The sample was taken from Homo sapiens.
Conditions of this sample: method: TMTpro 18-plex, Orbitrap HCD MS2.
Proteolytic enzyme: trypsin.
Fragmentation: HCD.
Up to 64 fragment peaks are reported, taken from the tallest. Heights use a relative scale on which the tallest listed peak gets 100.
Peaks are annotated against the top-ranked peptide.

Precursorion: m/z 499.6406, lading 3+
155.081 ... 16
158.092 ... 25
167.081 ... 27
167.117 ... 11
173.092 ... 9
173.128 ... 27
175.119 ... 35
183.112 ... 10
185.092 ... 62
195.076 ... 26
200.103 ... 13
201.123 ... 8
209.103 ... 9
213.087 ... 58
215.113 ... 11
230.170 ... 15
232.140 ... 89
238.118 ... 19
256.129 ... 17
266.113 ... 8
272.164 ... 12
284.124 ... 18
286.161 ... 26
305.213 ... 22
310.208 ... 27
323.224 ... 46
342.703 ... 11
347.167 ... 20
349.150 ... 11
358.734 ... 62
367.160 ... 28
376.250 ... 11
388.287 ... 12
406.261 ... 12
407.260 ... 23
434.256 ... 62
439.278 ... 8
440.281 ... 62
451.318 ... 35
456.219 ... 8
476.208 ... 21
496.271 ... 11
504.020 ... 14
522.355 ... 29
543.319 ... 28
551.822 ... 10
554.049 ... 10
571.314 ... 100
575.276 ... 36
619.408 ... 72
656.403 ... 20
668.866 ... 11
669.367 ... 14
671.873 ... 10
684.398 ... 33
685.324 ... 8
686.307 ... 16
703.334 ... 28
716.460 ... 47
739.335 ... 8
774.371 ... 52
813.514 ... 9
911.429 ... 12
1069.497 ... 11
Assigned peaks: 451.318 [y1 +K[+304.2071]]; 522.355 [y2 +A]; 619.408 [y3 +P]; 310.208 [y3++]; 716.460 [y4 +P]; 358.734 [y4++]; 813.514 [y5 +P]; 407.260 [y5++]; 434.256 [b1 +[+304.2071]-E]; 571.314 [b2 +H]; 286.161 [b2++]; 684.398 [b3 +L]; 342.703 [b3++]; 406.261 [a1]; 543.319 [a2]; 656.403 [a3]; 305.213 [intact tag]
Top candidate: [+304.2071]-EHLPPPAK[+304.2071], very high
Mods: a TMTpro tag on the N-terminus and a TMTpro tag on K8
Chemical formula: C57[13C]14H115N13[15N]4O17
Theoretical neutral mass: 1495.9008 Da
Bonds covered: 7 of 7
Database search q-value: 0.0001
Protein's organism: Homo sapiens
Precursor neutral mass: 1495.900 Da
Residues the ladder does not order: none